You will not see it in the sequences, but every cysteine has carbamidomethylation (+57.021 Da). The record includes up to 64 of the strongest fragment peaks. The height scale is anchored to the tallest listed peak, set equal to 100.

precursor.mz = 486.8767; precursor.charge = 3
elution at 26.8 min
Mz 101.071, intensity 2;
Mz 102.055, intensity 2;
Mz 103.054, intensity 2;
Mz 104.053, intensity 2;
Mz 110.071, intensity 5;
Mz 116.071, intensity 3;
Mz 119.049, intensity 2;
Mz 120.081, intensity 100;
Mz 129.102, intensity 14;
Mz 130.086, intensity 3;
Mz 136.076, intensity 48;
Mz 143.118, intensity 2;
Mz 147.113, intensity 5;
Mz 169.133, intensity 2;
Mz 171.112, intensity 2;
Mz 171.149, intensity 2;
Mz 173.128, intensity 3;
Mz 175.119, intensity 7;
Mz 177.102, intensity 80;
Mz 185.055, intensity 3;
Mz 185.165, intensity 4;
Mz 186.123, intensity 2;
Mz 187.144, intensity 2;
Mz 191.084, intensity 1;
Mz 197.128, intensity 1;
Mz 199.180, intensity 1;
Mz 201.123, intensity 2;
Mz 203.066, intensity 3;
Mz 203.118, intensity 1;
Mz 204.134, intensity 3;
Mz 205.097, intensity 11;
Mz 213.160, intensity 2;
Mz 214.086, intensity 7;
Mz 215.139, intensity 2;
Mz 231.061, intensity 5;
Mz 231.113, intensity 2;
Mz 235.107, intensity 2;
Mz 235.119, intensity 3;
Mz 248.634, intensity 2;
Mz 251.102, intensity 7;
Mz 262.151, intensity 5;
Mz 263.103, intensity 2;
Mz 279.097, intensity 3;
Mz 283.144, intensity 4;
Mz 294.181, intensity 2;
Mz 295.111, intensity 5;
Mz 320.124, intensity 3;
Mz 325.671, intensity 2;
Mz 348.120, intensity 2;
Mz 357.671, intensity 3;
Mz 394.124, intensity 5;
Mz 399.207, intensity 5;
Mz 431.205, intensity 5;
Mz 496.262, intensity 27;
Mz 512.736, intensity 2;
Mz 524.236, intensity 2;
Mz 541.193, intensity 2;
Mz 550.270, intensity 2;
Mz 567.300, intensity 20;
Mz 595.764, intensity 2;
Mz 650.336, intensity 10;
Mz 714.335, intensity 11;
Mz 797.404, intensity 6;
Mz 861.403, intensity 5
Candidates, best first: {"GFDDYFM[Oxidation]APHSR": 0.99}
Formula: C65H87N17O20S | Matched intensity: 82% | Backbone bonds with an ion: 10 of 11 | From protein: Homoserine O-acetyltransferase (metA, C7GCC3) | Organism: Roseburia intestinalis | Precursor neutral mass: 1457.608 Da
Assignments: {"imm(F)": 120.081, "a2": 177.102, "imm(Y)": 136.076, "y4": 496.262, "y5": 567.300, "b2": 205.097, "y6": 714.335, "y6-CH4SO": 650.336, "int. DY-CO": 251.102, "y1": 175.119, "y7-CH4SO": 797.404, "y2": 262.151, "y7++": 431.205, "int. DDY": 394.124, "y3": 399.207, "imm(H)": 110.071, "int. FM[Oxidation]": 295.111, "int. DD": 231.061, "y7": 861.403, "int. DY": 279.097, "y6++": 357.671, "int. DD-CO": 203.066, "int. PH": 235.119, "b3": 320.124, "int. FD": 263.103, "y4++": 248.634, "y6-CH4SO++": 325.671, "imm(M)": 104.053, "int. FD-CO": 235.107, "y8++": 512.736, "int. FDDY": 541.193, "y5-NH3": 550.270}

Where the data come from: The sample was prepared from Roseburia intestinalis L1-82. The sample: strain: L1-82; genome: PRJNA30005; medium: YCFA with 0.5% glucose; time: mid-exponential phase. Proteins were cut into peptides with trypsin. Measured on Q Exactive (HCD).